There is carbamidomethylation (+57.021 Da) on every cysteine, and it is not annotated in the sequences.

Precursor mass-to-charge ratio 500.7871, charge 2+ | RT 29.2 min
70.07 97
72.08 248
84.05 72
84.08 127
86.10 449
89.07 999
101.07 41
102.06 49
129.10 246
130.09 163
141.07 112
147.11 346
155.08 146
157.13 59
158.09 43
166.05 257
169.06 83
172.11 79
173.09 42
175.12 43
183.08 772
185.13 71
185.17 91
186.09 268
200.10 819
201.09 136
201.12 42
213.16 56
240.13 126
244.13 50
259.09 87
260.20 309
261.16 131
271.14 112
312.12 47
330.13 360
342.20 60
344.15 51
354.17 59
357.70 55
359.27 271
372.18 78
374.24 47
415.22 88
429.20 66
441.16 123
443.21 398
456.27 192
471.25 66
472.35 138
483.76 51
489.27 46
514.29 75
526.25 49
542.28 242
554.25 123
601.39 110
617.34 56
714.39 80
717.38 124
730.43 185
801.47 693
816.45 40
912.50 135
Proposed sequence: AQAEEIVIK
Estimated probability: 99%
Modifications: none | Monoisotopic mass: 999.5601 Da | Precursor error: -0.4 ppm | Intensity explained: 65% | Bond coverage: 7 of 8 | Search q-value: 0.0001 | Residues whose order the peaks leave open: A1-Q2
Marked peaks:
70.07 97 ?
72.08 248 imm. V
84.05 72 imm. E-H2O
84.08 127 imm. K-NH3
86.10 449 imm. L/I
89.07 999 ?
101.07 41 imm. Q
102.06 49 imm. E
129.10 246 y1-H2O
130.09 163 y1-NH3
141.07 112 ?
147.11 346 y1
155.08 146 ?
157.13 59 ?
158.09 43 ?
166.05 257 ?
169.06 83 ?
172.11 79 a2
173.09 42 internal-AE-CO
175.12 43 ?
183.08 772 b2-NH3
185.13 71 ?
185.17 91 internal-IV-CO
186.09 268 ?
200.10 819 b2
201.09 136 internal-AE
201.12 42 ?
213.16 56 internal-IV
240.13 126 ?
244.13 50 ?
259.09 87 internal-EE
260.20 309 y2
261.16 131 ?
271.14 112 b3
312.12 47 internal-AEE-H2O
330.13 360 internal-AEE
342.20 60 internal-EIV
344.15 51 ?
354.17 59 internal-EEI-H2O
357.70 55 ?
359.27 271 y3
372.18 78 internal-EEI
374.24 47 ?
415.22 88 ?
429.20 66 ?
441.16 123 ?
443.21 398 internal-AEEI
456.27 192 y8-H2O^2
471.25 66 internal-EEIV
472.35 138 y4
483.76 51 ?
489.27 46 ?
514.29 75 ?
526.25 49 ?
542.28 242 ?
554.25 123 ?
601.39 110 y5
617.34 56 ?
714.39 80 ?
717.38 124 ?
730.43 185 y6
801.47 693 y7
816.45 40 ?
912.50 135 y8-NH3
Probably mixed in: ANVDLDINK (2+, m/z 501.27): 186.09: b2, 261.16: y2, 374.24: y3, 489.27: y4, 717.38: y6, 816.45: y7

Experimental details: Sample from Fusarium graminearum. The study characterises heat shock-induced stress granule-like structures in the wheat pathogen Fusarium graminearum, using purification followed by RNA-seq and proteomics. Proteins in the stress granule-enriched fraction were compared with whole-cell lysate under heat shock to find putative stress granule components, such as the mRNA export factor FgYra1. Sample conditions: extract: stress granule-enriched fraction. The peptides come from proteins digested with trypsin. The instrument was Q Exactive.